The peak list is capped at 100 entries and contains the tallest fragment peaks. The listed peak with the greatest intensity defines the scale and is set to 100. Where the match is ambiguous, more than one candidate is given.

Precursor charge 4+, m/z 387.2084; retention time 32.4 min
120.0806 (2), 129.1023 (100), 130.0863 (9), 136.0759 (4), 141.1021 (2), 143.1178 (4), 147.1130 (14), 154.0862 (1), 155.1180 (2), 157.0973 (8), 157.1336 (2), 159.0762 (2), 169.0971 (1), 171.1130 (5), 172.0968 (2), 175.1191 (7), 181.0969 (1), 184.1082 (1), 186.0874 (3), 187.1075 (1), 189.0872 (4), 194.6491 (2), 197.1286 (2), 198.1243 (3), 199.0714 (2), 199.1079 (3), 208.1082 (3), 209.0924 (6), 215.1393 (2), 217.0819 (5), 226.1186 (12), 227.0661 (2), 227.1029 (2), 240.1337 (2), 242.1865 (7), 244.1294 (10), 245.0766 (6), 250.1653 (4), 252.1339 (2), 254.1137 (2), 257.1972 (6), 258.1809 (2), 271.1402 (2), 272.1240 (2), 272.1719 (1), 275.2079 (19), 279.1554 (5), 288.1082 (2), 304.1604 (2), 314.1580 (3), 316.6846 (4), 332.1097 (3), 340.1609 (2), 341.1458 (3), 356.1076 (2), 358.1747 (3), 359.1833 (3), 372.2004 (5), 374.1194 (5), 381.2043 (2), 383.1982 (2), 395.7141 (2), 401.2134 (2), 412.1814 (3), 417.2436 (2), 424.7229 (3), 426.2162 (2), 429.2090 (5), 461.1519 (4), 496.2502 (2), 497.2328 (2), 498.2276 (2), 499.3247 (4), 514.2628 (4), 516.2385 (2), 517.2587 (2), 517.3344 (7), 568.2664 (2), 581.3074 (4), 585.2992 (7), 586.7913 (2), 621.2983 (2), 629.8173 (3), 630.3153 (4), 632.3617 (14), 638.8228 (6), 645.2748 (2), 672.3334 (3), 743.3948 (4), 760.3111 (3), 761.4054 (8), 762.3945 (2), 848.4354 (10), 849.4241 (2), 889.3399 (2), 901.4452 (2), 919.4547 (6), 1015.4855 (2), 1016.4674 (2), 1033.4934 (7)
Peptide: LGVDKNASEDEIKK (near certain, 99%)
PTMs: none | Molecular formula: C65H112N18O25 | Theoretical neutral mass: 1544.8046 Da | Precursor mass error: -0.1 ppm | Bonds covered: 11 of 13 | Protein match: DnaJ homolog subfamily C member 7 (DNAJC7, Q99615) | Position in protein: 386-399 | Protein's organism: Homo sapiens | Observed mass: 1544.804 Da | Order taken from the database: L1-G2, N6-A7
Peaks accounted for: 147.1130 y1+; 275.2079 y2+; 194.6491 y3++; 517.3344 y4+; 632.3617 y5+; 316.6846 y5++; 761.4054 y6+; 381.2043 y6++; 848.4354 y7+; 424.7229 y7++; 517.2587 y9++; 581.3074 y10++; 638.8228 y11++; 426.2162 y11+++; 171.1130 b2+; 129.1023 y1-H2O+; 130.0863 y1-NH3+; 257.1972 y2-H2O+; 258.1809 y2-NH3+; 499.3247 y4-H2O+; 250.1653 y4-H2O++; 743.3948 y6-H2O+; 372.2004 y6-H2O++; 629.8173 y11-H2O++; 630.3153 y11-NH3++; 143.1178 a2+; 242.1865 a3+; 272.1240 int GVD; 332.1097 int SED; 356.1076 int EDE-H2O; 358.1747 int DKN; 374.1194 int EDE; 401.2134 int KNAS; 429.2090 int DKNA; 461.1519 int SEDE

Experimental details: Taxonomy: Homo sapiens. Conditions of this sample: clinical group: histologically normal; time: fetal; material: liver; extract: basic reversed-phase peptide fractionation; method: basic reversed-phase fractionation, LTQ Orbitrap Elite; fraction: 05. Fragmentation: HCD.